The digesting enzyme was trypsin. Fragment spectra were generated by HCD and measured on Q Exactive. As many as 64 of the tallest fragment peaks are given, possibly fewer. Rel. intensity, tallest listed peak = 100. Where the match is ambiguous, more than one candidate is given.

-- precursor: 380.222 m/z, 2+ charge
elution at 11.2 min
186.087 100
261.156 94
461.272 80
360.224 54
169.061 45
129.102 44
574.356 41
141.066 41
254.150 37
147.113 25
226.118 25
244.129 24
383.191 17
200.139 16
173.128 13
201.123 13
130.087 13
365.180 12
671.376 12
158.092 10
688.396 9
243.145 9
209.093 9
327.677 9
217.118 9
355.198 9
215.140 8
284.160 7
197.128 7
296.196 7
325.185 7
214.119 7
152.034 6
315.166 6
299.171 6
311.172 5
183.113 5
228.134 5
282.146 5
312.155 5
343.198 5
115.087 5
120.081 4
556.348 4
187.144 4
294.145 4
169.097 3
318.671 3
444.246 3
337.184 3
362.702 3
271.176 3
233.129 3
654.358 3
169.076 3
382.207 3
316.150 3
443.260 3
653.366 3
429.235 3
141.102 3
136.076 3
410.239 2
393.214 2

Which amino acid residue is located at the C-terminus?
Residue: lysine (K).

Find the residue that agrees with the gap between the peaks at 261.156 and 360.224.
The separation is 99.068, consistent with valine (V) at residue mass 99.068.

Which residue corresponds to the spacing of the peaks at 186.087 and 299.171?
Spacing 113.084 -> leucine or isoleucine (L/I), residue mass 113.084.

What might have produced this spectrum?
  ANITVNK: very high, 99%

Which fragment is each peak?
129.10 y1-H2O, 130.09 y1-NH3, 147.11 y1, 158.09 a2, 169.06 b2-NH3, 173.13 internal TV-CO, 183.11 internal TV-H2O, 186.09 b2, 187.14 internal IT-CO, 197.13 internal IT-H2O, 200.14 internal NI-CO, 201.12 internal TV, 214.12 internal VN, 215.14 internal IT, 228.13 internal NI, 243.15 y2-H2O, 244.13 y2-NH3, 261.16 y2, 271.18 a3, 282.15 b3-NH3, 299.17 b3, 315.17 internal TVN, 343.20 y3-NH3, 360.22 y3, 382.21 b4-H2O, 383.19 b4-NH3, 443.26 y4-H2O, 444.25 y4-NH3, 461.27 y4, 556.35 y5-H2O, 574.36 y5, 671.38 y6-NH3, 688.40 y6

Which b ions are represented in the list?
b2 and b3.

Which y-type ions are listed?
y1, y2, y3, y4, y5 and y6.